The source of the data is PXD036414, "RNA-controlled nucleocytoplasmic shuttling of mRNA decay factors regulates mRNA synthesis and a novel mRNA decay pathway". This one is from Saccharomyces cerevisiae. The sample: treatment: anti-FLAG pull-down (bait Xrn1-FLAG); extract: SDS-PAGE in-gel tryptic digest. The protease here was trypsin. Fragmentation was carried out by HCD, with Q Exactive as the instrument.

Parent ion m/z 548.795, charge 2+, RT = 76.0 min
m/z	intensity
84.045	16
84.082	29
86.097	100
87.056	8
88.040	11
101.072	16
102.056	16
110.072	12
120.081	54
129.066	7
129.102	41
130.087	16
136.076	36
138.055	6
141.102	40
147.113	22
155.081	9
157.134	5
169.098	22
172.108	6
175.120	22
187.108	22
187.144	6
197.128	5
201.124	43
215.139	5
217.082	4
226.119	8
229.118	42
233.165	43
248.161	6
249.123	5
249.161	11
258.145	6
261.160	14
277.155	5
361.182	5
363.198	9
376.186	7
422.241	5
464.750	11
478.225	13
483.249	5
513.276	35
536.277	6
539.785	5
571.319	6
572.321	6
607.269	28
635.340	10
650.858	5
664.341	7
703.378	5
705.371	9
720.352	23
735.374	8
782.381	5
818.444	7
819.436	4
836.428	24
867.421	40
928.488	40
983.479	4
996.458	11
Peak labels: y1 +K 147.113, y3 +FQ 422.241, y4 +N 536.277, y5 +Q 664.341, y6 +A 735.374, y7 +T 836.428, b2 +LF 261.160, y1-H2O 129.102, y1-NH3 130.087, y2-NH3 258.145, y8-H2O²⁺ 483.249, a2 233.165, precursor-H2O²⁺ 539.785, imm(Q-NH3) 84.045, imm(K-NH3) 84.082, imm(L/I) 86.097, imm(N) 87.056, imm(Q) 101.072, imm(F) 120.081
ID: LFTAQNFQK, 99%
Formula: C51H77N13O14
Calculated monoisotopic mass: 1095.5713 Da
Intensity explained: 40%
Bond coverage: 6 of 8
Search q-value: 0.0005
Source protein: Transcription factor tau 138 kDa subunit (TFC3, P34111)
Location: 406-414
Taxon: Saccharomyces cerevisiae
Neutral mass: 1095.575 Da
Order not shown by the fragments: L1-F2, F7-Q8